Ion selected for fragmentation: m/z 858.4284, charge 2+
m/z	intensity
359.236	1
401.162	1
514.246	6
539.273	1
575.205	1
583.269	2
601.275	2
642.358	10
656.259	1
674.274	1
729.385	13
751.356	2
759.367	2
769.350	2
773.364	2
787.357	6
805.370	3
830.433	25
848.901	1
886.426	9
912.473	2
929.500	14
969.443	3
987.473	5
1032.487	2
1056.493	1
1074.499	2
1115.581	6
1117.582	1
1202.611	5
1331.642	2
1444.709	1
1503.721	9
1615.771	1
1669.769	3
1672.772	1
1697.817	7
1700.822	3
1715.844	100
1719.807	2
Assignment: VIDGESWVTSPADIAR (high)
Modified residues: none; Formula: C75H118N20O26; Calculated mass: 1714.8526 Da; Error: -6.0 ppm; Source protein: threonine--tRNA ligase (PDIGIT_LOCUS12153, A0A9W4UN39); Residues: 88-103; Protein's organism: Periconia digitata; Observed mass: 1714.842 Da; Residues whose order the peaks leave open: V1-I2, D3-G4, P11-D13, I14-R16
Peaks accounted for:
  359.236 y3
  642.358 y6
  729.385 y7
  830.433 y8
  929.500 y9
  1115.581 y10
  1202.611 y11
  1331.642 y12
  1503.721 y14
  514.246 b5
  601.275 b6
  787.357 b7
  886.426 b8
  987.473 b9
  1074.499 b10
  912.473 y9-NH3
  583.269 b6-H2O
  769.350 b7-H2O
  1056.493 b10-H2O
  759.367 a7
  1715.844 parent

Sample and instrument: The sample material stems from Periconia digitata. Proteomic data were generated to support genome annotation of the fungus Periconia digitata, grown in several liquid media. Mycelium proteins were extracted sequentially with different buffers and analysed by LC-MS/MS. Sample conditions: strain: Y3 (CNCM I-4278); material: mycelium. The peptides come from proteins digested with trypsin. Analysis was carried out on timsTOF Pro.